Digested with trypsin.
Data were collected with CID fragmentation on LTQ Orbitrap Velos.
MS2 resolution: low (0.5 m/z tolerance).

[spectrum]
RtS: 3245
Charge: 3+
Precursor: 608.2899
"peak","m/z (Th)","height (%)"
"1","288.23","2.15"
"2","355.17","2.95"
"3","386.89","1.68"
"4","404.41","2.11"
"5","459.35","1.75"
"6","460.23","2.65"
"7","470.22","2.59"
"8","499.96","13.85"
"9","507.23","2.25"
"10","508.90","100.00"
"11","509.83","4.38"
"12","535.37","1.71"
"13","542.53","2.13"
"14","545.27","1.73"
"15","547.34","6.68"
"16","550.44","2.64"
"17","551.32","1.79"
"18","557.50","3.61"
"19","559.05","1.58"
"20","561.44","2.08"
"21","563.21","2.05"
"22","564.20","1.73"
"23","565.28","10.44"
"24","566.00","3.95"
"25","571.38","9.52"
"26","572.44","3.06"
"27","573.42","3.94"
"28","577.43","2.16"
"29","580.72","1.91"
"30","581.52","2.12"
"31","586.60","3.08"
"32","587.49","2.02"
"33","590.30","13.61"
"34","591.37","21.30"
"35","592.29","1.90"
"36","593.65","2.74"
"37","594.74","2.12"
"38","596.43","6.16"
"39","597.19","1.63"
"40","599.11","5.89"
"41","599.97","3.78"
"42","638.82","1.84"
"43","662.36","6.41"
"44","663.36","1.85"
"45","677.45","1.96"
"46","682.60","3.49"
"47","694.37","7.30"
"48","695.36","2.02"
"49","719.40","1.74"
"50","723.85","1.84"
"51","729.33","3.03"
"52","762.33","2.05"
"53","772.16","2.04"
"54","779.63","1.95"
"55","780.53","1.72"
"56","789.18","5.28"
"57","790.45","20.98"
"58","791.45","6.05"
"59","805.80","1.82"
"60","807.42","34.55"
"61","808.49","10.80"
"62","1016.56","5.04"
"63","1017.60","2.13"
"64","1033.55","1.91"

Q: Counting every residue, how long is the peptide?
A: The peptide is 16 residues long.

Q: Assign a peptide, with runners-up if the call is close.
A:
1) FVGNEFIPEQDSGDLR (99%)

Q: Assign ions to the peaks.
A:
| m/z | ion |
|---|---|
| 288.23 | y2 |
| 499.96 | y9-H2O²⁺ |
| 508.90 | y9²⁺ |
| 565.28 | y10²⁺ |
| 581.52 | b10²⁺ |
| 662.36 | y6 |
| 663.36 | y6 13C |
| 694.37 | b6 |
| 695.36 | b6 13C |
| 790.45 | y7 |
| 791.45 | y7 13C |
| 807.42 | b7 |
| 808.49 | b7 13C |
| 1033.55 | b9 |

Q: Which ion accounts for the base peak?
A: The ion at m/z 508.90 is y9²⁺, corresponding to the last 9 residues (PEQDSGDLR), charge 2+.

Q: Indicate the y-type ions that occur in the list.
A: y2, y6, y7, y9 and y10.

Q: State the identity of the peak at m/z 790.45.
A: m/z 790.45 is y7: the last 7 residues (QDSGDLR), charge 1+.

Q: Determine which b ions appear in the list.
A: b6, b7, b9 and b10.